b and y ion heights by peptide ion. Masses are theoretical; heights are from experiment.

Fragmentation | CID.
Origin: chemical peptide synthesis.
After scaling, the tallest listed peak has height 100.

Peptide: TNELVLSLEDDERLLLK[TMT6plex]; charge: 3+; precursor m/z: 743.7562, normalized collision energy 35
216.098 1 b2
301.726 2 y3^2
345.140 4 b3
358.268 1 y4^2
376.276 43 y1
458.225 9 b4
489.360 87 y2
500.839 11 y6^2
557.293 14 b5
558.353 11 y7^2
602.444 23 y3
615.866 13 y8^2
670.377 19 b6
680.388 22 y9^2
715.528 25 y4
736.930 24 y10^2
757.870 32 b13^2
780.446 58 y11^2
814.412 54 b14^2
836.988 50 y12^2
870.493 8 b8
870.954 100 b15^2
871.629 21 y5
886.522 50 y13^2
927.496 30 b16^2
943.064 23 y14^2
999.536 6 b9
1000.672 4 y6
1007.585 18 y15^2
1115.699 1 y7
1229.590 2 b11

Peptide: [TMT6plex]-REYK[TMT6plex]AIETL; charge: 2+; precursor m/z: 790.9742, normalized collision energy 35
386.271 7 b1
515.314 4 b2
518.321 7 b4^2
553.840 15 b5^2
598.342 1 y8^2
610.382 31 b6^2
674.903 100 b7^2
678.377 6 b3
725.427 28 b8^2
903.571 2 y6
1035.635 1 b4
1066.635 8 y7
1106.672 2 b5
1195.677 5 y8
1219.756 2 b6
1348.799 2 b7

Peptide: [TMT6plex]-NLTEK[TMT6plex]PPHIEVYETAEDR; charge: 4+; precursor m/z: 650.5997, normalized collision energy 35
290.146 4 y2
344.213 2 b1
419.188 2 y3
457.297 2 b2
459.275 42 b8^3
490.226 6 y4
491.727 2 y8^2
496.969 18 b9^3
522.826 31 b5^2
539.984 100 b10^3
558.345 1 b3
571.353 3 b6^2
573.006 60 b11^3
591.273 15 y5
612.791 2 y10^2
619.879 2 b7^2
627.361 11 b12^3
638.337 5 y14^3
670.375 21 b13^3
681.320 1 y11^2
687.387 7 b4
688.409 53 b8^2
704.058 6 b14^3
720.316 13 y6
727.737 3 b15^3
744.951 6 b9^2
770.751 10 b16^3
778.373 4 y13^2
809.472 15 b10^2
859.006 6 b11^2
883.379 27 y7
940.538 2 b12^2
982.448 16 y8
1005.059 2 b13^2
1111.490 12 y9
1224.574 3 y10

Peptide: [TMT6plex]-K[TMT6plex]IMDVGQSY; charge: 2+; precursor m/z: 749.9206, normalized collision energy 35
269.113 2 y2
473.793 100 b4^2
523.328 21 b5^2
551.838 11 b6^2
553.262 4 y5
587.428 9 b1
615.868 84 b7^2
659.384 69 b8^2
668.289 9 y6
700.512 8 b2
831.553 5 b3
946.580 18 b4
1045.648 7 b5
1102.669 6 b6
1230.728 2 b7

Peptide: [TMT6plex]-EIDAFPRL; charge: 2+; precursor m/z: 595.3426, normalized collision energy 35
359.213 10 b1
385.256 5 y3
416.240 1 y7^2
472.297 10 b2
529.795 22 b7^2
532.324 3 y4
587.324 100 b3
603.361 85 y5
658.361 8 b4
718.388 7 y6
805.429 24 b5
831.472 8 y7